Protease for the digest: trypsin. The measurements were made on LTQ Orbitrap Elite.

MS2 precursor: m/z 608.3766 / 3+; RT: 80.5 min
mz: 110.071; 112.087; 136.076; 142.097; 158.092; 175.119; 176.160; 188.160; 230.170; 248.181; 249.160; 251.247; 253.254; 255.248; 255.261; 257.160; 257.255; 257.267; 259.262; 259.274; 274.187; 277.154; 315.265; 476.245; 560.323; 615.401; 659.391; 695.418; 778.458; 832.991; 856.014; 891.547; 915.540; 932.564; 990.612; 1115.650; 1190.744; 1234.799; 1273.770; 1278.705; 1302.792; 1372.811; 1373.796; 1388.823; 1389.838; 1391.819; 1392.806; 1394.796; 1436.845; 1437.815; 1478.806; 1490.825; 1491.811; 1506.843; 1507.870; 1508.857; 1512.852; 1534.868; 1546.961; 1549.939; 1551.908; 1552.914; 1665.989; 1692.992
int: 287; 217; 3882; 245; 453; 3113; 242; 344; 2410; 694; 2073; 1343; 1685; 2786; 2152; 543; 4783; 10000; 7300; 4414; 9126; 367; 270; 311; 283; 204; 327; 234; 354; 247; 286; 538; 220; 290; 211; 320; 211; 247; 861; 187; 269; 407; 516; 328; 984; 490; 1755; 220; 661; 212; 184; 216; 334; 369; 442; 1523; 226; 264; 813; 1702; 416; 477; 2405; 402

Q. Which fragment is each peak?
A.
175.119 y1 +R
274.187 y2 +V
476.245 y4 +SD
932.564 y6 +VK(+229.16)
1546.961 y10
277.154 b2 +LY
891.547 b6
990.612 b7 +V
1549.939 b10 +K(+229.16)SD
158.092 y1-NH3
257.160 y2-NH3
915.540 y6-NH3
1692.992 y11-NH3
249.160 a2
560.323 internal K(+229.16)SD
615.401 internal SGLK(+229.16)
659.391 internal VK(+229.16)SD
112.087 R-NH3 immonium
136.076 Y immonium
230.170 tag ion

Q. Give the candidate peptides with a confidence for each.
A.
1. LYSGLK(+229.16)VK(+229.16)SDVR - high